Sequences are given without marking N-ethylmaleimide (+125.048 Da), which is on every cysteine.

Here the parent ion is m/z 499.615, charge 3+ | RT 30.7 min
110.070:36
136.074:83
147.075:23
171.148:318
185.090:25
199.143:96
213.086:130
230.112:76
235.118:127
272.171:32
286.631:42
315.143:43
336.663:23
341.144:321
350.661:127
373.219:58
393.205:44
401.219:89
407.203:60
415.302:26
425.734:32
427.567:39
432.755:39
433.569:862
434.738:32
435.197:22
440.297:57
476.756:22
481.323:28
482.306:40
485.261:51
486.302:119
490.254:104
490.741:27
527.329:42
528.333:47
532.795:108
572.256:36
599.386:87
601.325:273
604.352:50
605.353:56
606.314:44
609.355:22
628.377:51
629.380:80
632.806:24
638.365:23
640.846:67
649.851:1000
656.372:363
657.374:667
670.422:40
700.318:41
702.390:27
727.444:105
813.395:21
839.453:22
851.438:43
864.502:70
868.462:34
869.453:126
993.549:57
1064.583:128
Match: VVPHAEHGAILTPR
Match probability: 99%
Modifications: none; Monoisotopic mass: 1495.8259 Da; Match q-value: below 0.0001; Cleavage: one end was not made by the enzyme
Matched peaks: 110.070 = imm(H) | 171.148 = a2 | 199.143 = b2 | 272.171 = y2 | 373.219 = y3 | 401.219 = y11+++ | 432.755 = y8++ | 433.569 = y12+++ | 435.197 = internal-PHAE | 486.302 = y4 | 532.795 = y10++ | 572.256 = internal-PHAEH | 599.386 = y5 | 601.325 = y11++ | 640.846 = y12-H2O++ | 649.851 = y12++ | 670.422 = y6 | 727.444 = y7 | 864.502 = y8 | 993.549 = y9 | 1064.583 = y10

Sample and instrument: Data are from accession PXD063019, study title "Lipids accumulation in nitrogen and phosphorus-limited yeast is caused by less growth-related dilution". The study's record names Yarrowia lipolytica and Rhodotorula toruloides. Recorded for this sample: strain: IFO0880; material: cells; method: label-free data-dependent acquisition, Orbitrap Fusion Lumos. The proteins underwent trypsin digestion. The spectra were recorded with HCD fragmentation.